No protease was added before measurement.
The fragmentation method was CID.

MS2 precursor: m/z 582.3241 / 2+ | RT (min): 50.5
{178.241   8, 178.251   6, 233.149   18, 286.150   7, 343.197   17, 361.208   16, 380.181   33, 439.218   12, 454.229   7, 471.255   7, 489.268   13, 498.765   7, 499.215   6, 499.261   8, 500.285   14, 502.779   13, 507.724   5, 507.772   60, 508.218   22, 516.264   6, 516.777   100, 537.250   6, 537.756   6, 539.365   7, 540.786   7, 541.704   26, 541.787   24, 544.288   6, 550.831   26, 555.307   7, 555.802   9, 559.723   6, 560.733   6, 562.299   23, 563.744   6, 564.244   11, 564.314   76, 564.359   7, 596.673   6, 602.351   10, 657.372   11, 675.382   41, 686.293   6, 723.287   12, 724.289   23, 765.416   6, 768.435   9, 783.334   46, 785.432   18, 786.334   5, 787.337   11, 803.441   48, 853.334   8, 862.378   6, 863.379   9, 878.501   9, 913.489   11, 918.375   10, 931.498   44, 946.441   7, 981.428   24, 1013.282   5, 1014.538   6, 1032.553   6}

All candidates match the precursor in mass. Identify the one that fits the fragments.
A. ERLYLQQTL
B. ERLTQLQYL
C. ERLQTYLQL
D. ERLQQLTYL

Candidate A: ERLYLQQTL.

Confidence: 99%
Marked peaks: 233.15 -> y2, 361.21 -> y3, 489.27 -> y4, 602.35 -> y5, 765.42 -> y6, 878.50 -> y7, 286.15 -> b2, 562.30 -> b4, 675.38 -> b5, 803.44 -> b6, 931.50 -> b7, 1032.55 -> b8, 516.78 -> b8^2, 343.20 -> y3-18, 471.26 -> y4-18, 544.29 -> b4-18, 657.37 -> b5-18, 785.43 -> b6-18, 913.49 -> b7-18, 1014.54 -> b8-18, 507.77 -> b8-18^2